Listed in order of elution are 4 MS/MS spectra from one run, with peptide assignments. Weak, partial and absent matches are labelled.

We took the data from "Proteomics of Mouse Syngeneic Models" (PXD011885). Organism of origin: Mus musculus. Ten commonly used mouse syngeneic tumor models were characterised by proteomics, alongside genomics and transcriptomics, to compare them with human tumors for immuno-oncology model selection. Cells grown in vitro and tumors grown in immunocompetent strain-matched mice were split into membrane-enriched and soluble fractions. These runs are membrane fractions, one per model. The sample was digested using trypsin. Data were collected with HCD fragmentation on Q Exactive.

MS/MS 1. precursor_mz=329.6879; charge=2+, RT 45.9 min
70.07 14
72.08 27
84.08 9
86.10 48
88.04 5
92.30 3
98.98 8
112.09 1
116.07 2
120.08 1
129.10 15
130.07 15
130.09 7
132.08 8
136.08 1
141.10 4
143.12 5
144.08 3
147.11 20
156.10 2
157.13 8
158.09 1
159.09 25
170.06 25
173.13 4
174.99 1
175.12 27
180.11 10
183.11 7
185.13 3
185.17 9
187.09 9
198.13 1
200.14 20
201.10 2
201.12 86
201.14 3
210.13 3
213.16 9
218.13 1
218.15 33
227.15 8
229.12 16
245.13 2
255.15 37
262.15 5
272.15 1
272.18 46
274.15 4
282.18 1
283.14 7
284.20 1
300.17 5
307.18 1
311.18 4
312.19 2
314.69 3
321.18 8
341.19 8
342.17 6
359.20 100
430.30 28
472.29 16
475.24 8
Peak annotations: nothing assigned
Match: no reliable match

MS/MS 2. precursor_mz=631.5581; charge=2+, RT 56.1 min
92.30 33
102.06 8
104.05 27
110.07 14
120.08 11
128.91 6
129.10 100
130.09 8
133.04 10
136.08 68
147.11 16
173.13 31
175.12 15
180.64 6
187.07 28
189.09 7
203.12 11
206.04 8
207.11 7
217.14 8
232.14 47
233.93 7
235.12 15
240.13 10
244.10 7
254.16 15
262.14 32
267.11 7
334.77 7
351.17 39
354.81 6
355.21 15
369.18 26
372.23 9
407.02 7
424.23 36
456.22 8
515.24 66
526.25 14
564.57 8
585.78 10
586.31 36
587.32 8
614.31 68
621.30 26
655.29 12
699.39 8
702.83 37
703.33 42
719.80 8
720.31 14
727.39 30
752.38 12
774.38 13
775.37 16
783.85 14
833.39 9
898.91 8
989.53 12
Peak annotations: nothing assigned
Match: unidentified

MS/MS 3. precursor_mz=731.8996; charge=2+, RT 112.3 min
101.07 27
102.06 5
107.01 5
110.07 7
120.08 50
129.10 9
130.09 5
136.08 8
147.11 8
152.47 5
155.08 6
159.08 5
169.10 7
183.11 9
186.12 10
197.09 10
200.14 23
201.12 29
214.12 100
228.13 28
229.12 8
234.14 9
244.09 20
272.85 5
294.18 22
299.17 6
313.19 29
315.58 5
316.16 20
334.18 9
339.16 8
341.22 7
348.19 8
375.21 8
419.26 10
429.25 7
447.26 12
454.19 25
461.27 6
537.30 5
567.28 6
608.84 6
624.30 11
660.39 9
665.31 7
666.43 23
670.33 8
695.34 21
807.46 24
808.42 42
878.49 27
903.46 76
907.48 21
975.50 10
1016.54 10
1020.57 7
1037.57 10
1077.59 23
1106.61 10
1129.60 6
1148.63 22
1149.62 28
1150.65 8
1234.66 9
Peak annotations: 147.11 is y_1, 234.14 is y_2, 660.39 is y_6, 807.46 is y_7, 878.49 is y_8, 1106.61 is y_10, 1234.66 is y_11, 229.12 is b_2, 129.10 is y_1-H2O, 130.09 is y_1-NH3, 608.84 is y_11-H2O^2, 339.16 is b_3-H2O, 454.19 is b_4-H2O, 567.28 is b_5-H2O, 102.06 is a_1, 201.12 is a_2, 101.07 is immonium Q, 120.08 is immonium F
Match: EVQDLAFLDVVSK
Reliability: very likely
Calculated mass: 1461.7715 Da

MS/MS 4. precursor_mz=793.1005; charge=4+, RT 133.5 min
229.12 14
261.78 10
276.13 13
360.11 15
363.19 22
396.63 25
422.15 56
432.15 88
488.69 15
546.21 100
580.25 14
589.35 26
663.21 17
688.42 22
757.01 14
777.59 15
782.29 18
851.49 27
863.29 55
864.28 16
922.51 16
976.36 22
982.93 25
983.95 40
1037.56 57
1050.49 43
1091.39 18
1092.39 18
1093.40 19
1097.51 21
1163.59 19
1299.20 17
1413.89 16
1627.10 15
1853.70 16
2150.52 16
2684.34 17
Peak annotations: nothing assigned
Match: unassigned